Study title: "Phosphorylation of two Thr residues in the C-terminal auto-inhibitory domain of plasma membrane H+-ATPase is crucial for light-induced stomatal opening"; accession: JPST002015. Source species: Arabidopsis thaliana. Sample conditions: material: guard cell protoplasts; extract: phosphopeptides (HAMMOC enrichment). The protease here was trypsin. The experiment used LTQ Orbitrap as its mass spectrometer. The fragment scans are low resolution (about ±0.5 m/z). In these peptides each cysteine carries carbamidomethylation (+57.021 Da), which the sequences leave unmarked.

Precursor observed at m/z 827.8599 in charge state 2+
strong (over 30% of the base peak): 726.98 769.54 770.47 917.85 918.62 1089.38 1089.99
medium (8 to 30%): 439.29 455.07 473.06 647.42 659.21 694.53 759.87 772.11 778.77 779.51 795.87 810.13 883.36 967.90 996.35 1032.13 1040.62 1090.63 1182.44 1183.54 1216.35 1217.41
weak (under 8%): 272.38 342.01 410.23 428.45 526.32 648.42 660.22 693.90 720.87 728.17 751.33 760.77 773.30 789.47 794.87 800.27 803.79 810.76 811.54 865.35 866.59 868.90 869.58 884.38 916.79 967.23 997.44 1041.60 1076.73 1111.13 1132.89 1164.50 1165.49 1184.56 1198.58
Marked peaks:
439.29: y3 +S[Phospho]PR
526.32: y4 +S
769.54: y6 +DQ
883.36: y7 +N
996.35: y8 +L
1182.44: y9 +W
473.06: b4
659.21: b5 +W
772.11: b6 +L
1216.35: b10
751.33: y6-H2O
865.35: y7-H2O
1164.50: y9-H2O
1165.49: y9-NH3
342.01: b3-H2O
455.07: b4-H2O
1198.58: b10-H2O
778.77: precursor-H3PO4^2+
660.22: b5 isotope
773.30: b6 isotope
884.38: y7 isotope
997.44: y8 isotope
1183.54: y9 isotope
1217.41: b10 isotope
Proposed peptides:
- [Acetyl]-TESIWLNDQSS[Phospho]PR | good
Modified residues: acetylation on the N-terminus and phosphorylation on S11 | Precursor mass error: +1.0 ppm | Share of listed intensity explained: 34% | Backbone bonds with an ion: 6 of 12 | Order not shown by the fragments: T1-I4, D8-Q9, S11-R13